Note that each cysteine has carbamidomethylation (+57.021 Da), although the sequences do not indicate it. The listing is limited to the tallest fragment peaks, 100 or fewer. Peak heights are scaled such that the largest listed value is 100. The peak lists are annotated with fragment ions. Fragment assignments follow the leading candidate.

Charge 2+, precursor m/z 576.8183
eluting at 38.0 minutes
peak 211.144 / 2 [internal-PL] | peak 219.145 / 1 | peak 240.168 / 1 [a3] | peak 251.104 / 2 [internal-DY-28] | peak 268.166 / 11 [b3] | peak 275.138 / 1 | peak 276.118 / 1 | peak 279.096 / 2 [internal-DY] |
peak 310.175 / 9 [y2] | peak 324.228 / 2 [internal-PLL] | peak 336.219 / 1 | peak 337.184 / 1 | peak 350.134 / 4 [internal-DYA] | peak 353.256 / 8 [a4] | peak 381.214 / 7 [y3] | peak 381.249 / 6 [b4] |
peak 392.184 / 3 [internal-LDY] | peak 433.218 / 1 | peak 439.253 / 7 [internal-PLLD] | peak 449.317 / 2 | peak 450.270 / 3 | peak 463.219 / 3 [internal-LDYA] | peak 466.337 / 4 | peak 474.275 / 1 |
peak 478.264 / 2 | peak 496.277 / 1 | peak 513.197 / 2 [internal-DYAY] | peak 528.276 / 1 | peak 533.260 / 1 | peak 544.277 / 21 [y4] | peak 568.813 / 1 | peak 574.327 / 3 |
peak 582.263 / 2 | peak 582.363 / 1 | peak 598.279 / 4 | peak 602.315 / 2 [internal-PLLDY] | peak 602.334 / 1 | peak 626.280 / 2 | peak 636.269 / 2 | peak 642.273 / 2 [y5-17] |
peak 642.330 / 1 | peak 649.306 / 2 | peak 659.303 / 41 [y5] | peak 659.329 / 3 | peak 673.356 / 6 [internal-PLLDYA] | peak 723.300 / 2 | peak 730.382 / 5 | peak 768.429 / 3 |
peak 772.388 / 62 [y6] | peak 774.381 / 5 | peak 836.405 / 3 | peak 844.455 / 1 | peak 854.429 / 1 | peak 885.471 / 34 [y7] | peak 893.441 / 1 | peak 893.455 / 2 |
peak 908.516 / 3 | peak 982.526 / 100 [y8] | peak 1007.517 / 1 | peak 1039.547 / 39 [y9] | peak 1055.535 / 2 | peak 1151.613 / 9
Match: LGPLLDYAYK (99%)
Cleavages seen: 8 of 9
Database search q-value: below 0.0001
Observed mass: 1151.622 Da

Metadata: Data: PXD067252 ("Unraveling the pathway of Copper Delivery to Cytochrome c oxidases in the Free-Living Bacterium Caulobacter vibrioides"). The material is from Caulobacter vibrioides NA1000. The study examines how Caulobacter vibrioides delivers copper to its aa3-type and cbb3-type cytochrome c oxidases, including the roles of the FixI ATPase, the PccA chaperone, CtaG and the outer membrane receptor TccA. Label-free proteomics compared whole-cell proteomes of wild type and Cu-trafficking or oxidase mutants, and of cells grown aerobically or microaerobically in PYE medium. Conditions of this sample: strain: NA1000; material: whole cells. Enzymatic digestion was performed using trypsin. MS instrument: timsTOF Pro.